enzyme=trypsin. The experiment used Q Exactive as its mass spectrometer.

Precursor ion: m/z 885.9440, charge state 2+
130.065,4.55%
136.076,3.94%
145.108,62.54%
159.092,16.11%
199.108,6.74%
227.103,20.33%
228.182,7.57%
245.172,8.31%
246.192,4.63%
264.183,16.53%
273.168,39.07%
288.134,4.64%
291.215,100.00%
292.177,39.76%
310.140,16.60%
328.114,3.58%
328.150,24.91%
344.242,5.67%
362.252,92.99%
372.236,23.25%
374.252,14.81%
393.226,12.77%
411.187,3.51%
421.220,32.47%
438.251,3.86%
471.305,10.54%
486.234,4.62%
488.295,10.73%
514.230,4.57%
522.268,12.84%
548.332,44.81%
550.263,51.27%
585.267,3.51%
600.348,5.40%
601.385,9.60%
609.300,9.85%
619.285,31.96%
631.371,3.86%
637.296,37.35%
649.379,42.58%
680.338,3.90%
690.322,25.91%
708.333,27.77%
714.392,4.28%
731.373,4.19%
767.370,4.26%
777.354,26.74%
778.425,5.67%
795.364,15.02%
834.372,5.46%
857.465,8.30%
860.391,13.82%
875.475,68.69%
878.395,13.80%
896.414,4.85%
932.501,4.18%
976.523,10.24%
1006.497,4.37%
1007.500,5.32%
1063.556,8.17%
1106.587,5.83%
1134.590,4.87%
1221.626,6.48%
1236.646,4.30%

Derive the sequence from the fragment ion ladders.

Precursor: m/z 885.9440; charge: 2+; neutral mass: 1769.873 Da.

With water plus a proton (19.018) as the starting point, the y ladder from the C-terminus reads:
y1 291.215: +272.197 = K(+144.10)
y2 362.252: +71.037 = A
y3 548.332: +186.080 = W
y4 649.379: +101.047 = T
y5 778.425: +129.046 = E
y6 875.475: +97.050 = P
y7 976.523: +101.048 = T
y8 1063.556: +87.033 = S
y9 1134.590: +71.034 = A
y10 1221.626: +87.036 = S
Gap from the last y ion to MH+: 549.25 = an open gap

b series | from N-terminus | start H+ (1.007):
b1 292.177: +291.170 = F with the terminal +144.10
b2 421.220: +129.043 = E
b3 550.263: +129.043 = E
b4 637.296: +87.033 = S
b5 708.333: +71.037 = A
b6 795.364: +87.031 = S
b7 896.414: +101.050 = T

The peptide (+144.10)-FEESASTPETWAK(+144.10) is the match, with a theoretical mass of 1769.872 Da.

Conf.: 99%
Fragment assignments: 291.215 = y1, 362.252 = y2, 548.332 = y3, 649.379 = y4, 778.425 = y5, 875.475 = y6, 976.523 = y7, 1063.556 = y8, 1134.590 = y9, 1221.626 = y10, 292.177 = b1, 421.220 = b2, 550.263 = b3, 637.296 = b4, 708.333 = b5, 795.364 = b6, 896.414 = b7, 344.242 = y2-H2O, 631.371 = y4-H2O, 857.465 = y6-H2O, 619.285 = b4-H2O, 690.322 = b5-H2O, 777.354 = b6-H2O, 878.395 = b7-H2O, 264.183 = a1, 393.226 = a2, 522.268 = a3, 609.300 = a4, 680.338 = a5, 767.370 = a6, 199.108 = internal TP, 227.103 = internal PE, 288.134 = internal TW, 310.140 = internal TPE-H2O, 328.150 = internal TPE, 514.230 = internal PETW, 585.267 = internal PETWA, 159.092 = imm(W), 145.108 = tag ion